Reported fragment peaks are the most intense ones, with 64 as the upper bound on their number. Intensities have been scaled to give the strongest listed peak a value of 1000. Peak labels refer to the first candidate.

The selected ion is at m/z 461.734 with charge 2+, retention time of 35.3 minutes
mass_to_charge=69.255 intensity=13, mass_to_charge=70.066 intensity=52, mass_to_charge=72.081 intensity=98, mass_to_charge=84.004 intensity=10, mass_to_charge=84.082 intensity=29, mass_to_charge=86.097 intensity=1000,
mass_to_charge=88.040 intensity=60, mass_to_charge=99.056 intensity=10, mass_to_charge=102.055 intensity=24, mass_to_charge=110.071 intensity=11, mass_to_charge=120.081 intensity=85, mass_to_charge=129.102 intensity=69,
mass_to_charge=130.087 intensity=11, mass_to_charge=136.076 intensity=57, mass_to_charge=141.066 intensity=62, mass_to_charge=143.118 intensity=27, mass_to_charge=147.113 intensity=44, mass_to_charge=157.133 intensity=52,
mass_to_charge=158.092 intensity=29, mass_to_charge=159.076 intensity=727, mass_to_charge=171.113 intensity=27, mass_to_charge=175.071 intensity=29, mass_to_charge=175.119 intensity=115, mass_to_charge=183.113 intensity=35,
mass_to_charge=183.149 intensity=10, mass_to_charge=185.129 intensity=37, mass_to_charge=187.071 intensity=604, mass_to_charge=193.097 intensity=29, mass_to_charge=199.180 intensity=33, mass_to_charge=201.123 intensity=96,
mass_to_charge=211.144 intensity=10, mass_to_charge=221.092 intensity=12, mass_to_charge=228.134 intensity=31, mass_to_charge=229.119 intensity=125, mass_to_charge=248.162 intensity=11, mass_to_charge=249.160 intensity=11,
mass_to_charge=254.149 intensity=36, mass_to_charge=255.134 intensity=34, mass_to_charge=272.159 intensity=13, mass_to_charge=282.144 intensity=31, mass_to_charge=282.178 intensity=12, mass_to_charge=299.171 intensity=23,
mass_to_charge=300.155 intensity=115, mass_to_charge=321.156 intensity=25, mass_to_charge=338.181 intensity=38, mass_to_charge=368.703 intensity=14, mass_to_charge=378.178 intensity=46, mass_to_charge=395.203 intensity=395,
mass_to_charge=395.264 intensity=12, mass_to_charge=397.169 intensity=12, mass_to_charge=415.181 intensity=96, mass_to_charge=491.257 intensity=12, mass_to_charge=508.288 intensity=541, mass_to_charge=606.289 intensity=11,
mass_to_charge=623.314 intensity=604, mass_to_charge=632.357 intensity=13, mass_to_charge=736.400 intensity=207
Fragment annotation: Imm-L/I = 86.097, a(1) = 88.040, Imm-Y = 136.076, int(IG-CO) = 143.118, int(AL-CO) = 157.133, y(1)-NH3 = 158.092, a(2) = 159.076, int(IG) = 171.113, y(1) = 175.119, int(AL) = 185.129, b(2) = 187.071, int(GY-CO) = 193.097, int(LD-CO) = 201.123, int(GY) = 221.092, int(LD) = 229.119, a(3) = 272.159, b(3)-H2O = 282.144, b(3) = 300.155, y(2)-NH3 = 321.156, y(2) = 338.181, y(6)(2+) = 368.703, y(3)-NH3 = 378.178, y(3) = 395.203, b(4)-H2O = 397.169, b(4) = 415.181, y(4)-NH3 = 491.257, y(4) = 508.288, y(5)-NH3 = 606.289, y(5) = 623.314, y(6) = 736.400
Ranking:
* DALDIGYR	possible
* DAIDIGYR	possible
Leucine and isoleucine cannot be told apart here.
Measured neutral mass: 921.453 Da

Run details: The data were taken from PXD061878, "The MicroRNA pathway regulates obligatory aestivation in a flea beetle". The sample is from Psylliodes chrysocephalus. Sample details: material: whole body, adult females (pool of 4). Protein cleavage by trypsin. The instrument in this experiment was Q Exactive; ions were fragmented by HCD.